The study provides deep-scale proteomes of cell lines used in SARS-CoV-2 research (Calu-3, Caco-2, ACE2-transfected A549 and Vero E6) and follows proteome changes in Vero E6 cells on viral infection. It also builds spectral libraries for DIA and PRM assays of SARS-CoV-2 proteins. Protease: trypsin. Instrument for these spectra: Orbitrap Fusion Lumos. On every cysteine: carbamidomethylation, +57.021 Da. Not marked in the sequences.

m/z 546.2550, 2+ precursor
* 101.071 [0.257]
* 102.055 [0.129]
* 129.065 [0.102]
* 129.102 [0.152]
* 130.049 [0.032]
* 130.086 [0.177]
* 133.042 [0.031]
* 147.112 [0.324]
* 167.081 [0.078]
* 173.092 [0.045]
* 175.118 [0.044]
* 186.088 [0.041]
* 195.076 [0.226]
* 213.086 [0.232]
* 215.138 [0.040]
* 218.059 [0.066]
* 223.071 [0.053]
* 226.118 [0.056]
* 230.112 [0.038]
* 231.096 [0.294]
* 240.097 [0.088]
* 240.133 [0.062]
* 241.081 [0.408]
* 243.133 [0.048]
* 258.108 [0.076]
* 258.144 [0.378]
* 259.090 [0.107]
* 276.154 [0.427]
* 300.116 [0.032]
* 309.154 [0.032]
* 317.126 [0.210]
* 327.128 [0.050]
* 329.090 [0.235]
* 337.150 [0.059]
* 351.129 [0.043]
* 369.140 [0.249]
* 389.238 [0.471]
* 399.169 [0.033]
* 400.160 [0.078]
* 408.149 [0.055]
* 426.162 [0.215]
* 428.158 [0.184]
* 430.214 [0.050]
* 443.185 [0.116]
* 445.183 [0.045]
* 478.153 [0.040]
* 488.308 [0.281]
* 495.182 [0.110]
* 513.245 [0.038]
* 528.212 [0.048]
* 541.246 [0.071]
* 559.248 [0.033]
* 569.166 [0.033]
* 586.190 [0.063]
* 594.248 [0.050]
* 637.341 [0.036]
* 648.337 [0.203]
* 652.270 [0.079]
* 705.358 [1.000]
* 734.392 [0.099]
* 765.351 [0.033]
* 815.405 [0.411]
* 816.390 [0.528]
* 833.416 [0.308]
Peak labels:
* 147.11 = y(1)
* 276.15 = y(2)
* 389.24 = y(3)
* 488.31 = y(4)
* 648.34 = y(5)
* 705.36 = y(6)
* 833.42 = y(7)
* 259.09 = b(2)
* 129.10 = y(1)-18
* 130.09 = y(1)-17
* 258.14 = y(2)-18
* 815.41 = y(7)-18
* 816.39 = y(7)-17
* 241.08 = b(2)-18
* 369.14 = b(3)-18
* 426.16 = b(4)-18
* 586.19 = b(5)-18
* 102.06 = a(1)
* 231.10 = a(2)
* 186.09 = internal QG
* 215.14 = internal IE-28
* 218.06 = internal GC
* 230.11 = internal EQ-28
* 240.10 = internal EQ-18
* 243.13 = internal IE
* 258.11 = internal EQ
* 317.13 = internal GCV
* 445.18 = internal QGCV
* 101.07 = immonium Q
* 133.04 = immonium C(cam)
Plausible peptides: {"EEQGCVIEK": 0.99}
Formula: C44H74N12O18S | Theoretical neutral mass: 1090.4965 Da | Error: -0.9 ppm | Matched intensity: 73% | Cleavages seen: 7 of 8 | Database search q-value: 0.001 | Precursor neutral mass: 1090.495 Da